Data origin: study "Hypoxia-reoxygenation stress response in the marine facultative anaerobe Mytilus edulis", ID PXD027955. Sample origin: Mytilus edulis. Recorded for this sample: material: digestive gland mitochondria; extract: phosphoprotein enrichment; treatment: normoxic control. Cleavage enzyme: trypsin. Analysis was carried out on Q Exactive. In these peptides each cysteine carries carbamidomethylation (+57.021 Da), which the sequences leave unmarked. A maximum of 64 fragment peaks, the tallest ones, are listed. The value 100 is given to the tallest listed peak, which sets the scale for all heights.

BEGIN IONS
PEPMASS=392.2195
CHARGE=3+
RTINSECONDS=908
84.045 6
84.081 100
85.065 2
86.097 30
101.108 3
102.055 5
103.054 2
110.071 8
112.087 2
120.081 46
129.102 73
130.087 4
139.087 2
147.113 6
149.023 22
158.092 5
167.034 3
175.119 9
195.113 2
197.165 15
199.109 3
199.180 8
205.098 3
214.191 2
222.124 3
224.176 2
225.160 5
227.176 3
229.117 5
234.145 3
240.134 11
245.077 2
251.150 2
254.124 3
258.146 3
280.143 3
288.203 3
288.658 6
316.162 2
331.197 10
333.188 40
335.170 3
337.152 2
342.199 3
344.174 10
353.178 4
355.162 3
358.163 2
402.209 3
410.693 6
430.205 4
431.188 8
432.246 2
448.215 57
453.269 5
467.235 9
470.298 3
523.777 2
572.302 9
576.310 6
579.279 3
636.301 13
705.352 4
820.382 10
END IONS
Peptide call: KILDEKN[Deamidated]GTR, near certain, 99%
Modified residues: deamidation on N7 | Chemical formula: C49H87N15O18 | Calculated mass: 1173.6354 Da | Precursor mass error: +1.1 ppm | Backbone bonds with an ion: 8 of 9 | Protein match: Cytochrome b-c1 complex subunit 7 (C3S6, B6CMP8) | Position in protein: 100-109 | Observed mass: 1173.637 Da
Identified fragments: 84.081: immonium K-NH3; 448.215: y4; 333.188: y3; 86.097: immonium L/I; 344.174: y6-H2O++; 820.382: y7; 175.119: y1; 467.235: y8++; 431.188: y4-NH3; 410.693: y7++; 288.658: y5++; 576.310: y5; 84.045: immonium E-H2O; 225.160: b2-NH3; 102.055: immonium E; 158.092: y1-NH3; 453.269: b4-NH3; 705.352: y6; 353.178: y6++; 430.205: y4-H2O; 280.143: y5-NH3++; 342.199: internal-ILD; 101.108: a1; 470.298: b4; 224.176: b2-H2O; 214.191: a2; 112.087: immonium R-NH3; 358.163: internal-LDE; 316.162: y3-NH3; 523.777: y9++